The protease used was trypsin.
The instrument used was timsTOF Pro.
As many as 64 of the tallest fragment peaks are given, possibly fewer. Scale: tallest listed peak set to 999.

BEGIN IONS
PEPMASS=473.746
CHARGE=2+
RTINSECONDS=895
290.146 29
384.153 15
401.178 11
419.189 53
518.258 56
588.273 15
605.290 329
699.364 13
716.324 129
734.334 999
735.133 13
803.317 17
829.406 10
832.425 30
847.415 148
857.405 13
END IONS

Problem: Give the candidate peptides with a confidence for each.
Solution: VIESVEDR
Assignment confidence: secure, 99%
Other candidates: nothing close

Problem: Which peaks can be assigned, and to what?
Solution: 290.15 is y2+; 401.18 is y3-H2O+; 419.19 is y3+; 518.26 is y4+; 605.29 is y5+; 716.32 is y6-H2O+; 734.33 is y6+; 829.41 is y7-H2O+; 847.42 is y7+

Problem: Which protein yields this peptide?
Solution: DUF3300 domain-containing protein (BKM63_23170, A0A1J7CDX0), residues 82 to 89; it is shared, with other genes numbering 1.

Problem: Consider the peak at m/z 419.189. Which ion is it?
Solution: The annotation at m/z 419.189 is y3+, which stands for the last 3 residues (EDR), charge 1+.

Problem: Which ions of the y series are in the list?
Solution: y2, y3, y4, y5, y6 and y7.